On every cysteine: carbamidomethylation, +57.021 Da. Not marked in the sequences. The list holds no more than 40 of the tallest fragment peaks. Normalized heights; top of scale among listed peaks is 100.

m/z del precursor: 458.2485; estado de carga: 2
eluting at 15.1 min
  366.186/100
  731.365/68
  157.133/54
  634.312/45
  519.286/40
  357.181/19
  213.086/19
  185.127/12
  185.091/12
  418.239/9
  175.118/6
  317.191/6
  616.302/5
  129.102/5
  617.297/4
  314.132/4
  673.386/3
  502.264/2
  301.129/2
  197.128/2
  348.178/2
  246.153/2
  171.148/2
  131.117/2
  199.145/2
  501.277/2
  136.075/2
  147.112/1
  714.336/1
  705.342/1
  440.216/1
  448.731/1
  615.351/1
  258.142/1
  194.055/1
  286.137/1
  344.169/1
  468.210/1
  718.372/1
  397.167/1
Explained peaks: y1 +R 175.118 | y2 +A 246.153 | y3 +A 317.191 | y4 +T 418.239 | y5 +T 519.286 | y6 +D 634.312 | y7 +P 731.365 | y7++ 366.186 | b2 +AI 185.127 | y5-H2O 501.277 | y5-NH3 502.264 | y6-H2O 616.302 | y7-NH3 714.336 | y7-H2O++ 357.181 | a2 157.133 | internal PD-CO 185.091 | internal PD 213.086 | internal PDT 314.132
Possible sequences:
1. AIPDTTAAR: 99%
Modified residues: none
Elemental formula: C38H66N12O14
Calculated mass: 914.4821 Da
Protein: Importin N-terminal domain-containing protein (imb-1, Q9BIB8)
Position in protein: 790-798
Taxon: Caenorhabditis elegans
Measured neutral mass: 914.482 Da
Stretches of unproven order: A1-I2

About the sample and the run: Origin (species): Caenorhabditis elegans. Conditions of this sample: material: embryos; treatment: heat stress (26 °C); extract: GFP-Trap immunoprecipitation. Cleavage enzyme: trypsin. The measurements used Orbitrap Exploris 480 as the mass spectrometer and HCD for fragmentation.